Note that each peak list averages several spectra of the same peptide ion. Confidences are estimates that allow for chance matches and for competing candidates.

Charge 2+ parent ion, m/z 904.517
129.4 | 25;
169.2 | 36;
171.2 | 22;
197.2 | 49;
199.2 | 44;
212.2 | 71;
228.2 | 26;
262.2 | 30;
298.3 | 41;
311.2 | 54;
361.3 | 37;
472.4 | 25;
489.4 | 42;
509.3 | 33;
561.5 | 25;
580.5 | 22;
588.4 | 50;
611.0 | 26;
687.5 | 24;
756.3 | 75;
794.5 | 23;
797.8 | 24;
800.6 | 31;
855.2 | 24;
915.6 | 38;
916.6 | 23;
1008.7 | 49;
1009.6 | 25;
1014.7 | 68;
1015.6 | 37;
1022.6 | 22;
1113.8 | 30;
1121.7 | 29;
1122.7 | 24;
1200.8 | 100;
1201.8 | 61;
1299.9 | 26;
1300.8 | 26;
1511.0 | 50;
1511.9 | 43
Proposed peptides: {"VPTPNVSVVDLVVQVSR": "99%"}
Calculated mass: 1807.0203 Da | Explained intensity: 78%
Fragment annotation: 169.2 -> a2, 197.2 -> b2, 262.2 -> y2, 298.3 -> b3, 361.3 -> y3, 472.4 -> y4-NH3, 489.4 -> y4, 509.3 -> b5, 580.5 -> a6, 588.4 -> y5, 687.5 -> y6, 756.3 -> y14++, 794.5 -> b8, 800.6 -> y7, 855.2 -> y16++, 915.6 -> y8, 916.6 -> y8 isotope, 1008.7 -> b10, 1009.6 -> b10 isotope, 1014.7 -> y9, 1015.6 -> y9 isotope, 1113.8 -> y10, 1121.7 -> b11, 1122.7 -> b11 isotope, 1200.8 -> y11, 1201.8 -> y11 isotope, 1299.9 -> y12, 1300.8 -> y12 isotope, 1511.0 -> y14, 1511.9 -> y14 isotope

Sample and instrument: The sample was taken from Zea mays. Fragmentation | HCD. Fragment tolerance: 0.5 m/z.